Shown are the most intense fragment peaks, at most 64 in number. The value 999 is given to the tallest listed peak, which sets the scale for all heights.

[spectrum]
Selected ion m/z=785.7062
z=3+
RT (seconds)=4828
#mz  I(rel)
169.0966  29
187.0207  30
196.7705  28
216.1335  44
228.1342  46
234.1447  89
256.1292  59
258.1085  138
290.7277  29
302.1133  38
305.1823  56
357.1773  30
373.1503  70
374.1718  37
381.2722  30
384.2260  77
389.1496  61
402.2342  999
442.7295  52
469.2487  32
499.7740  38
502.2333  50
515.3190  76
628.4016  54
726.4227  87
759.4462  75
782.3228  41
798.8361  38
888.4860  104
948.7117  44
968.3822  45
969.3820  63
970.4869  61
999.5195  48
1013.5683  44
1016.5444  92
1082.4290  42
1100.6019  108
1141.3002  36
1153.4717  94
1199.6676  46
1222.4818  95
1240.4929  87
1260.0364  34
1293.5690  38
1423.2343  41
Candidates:
* NGPGFHGDGEGGASVQEMLIPASK, 0.99
Explained intensity: 74%
From protein: K Homology domain-containing protein (LOC127365047, A0A8P4KDA3)
Position in protein: 130-153
Taxon: Dicentrarchus labrax
Observed mass: 2354.097 Da
Peak assignments:
internal PA	169.10
y2-H2O	216.13
internal VQ	228.13
y2	234.14
internal PAS	256.13
internal QE	258.11
y3	305.18
internal VQE	357.18
internal EML	374.17
y4-H2O	384.23
internal QEM	389.15
y4	402.23
y9-H2O 2+	499.77
internal QEML	502.23
y5	515.32
y6	628.40
y7	759.45
b8	782.32
b17 2+	798.84
y8	888.49
b10	968.38
y9-NH3	999.52
y9	1016.54
b12	1082.43
b13	1153.47
b14-H2O	1222.48
b14	1240.49

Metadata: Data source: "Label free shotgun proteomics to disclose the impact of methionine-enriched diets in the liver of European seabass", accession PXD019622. The specimen is from Dicentrarchus labrax. Experimental condition: material: liver; time: 85 days of feeding. The proteins underwent trypsin digestion. The data come from Q Exactive.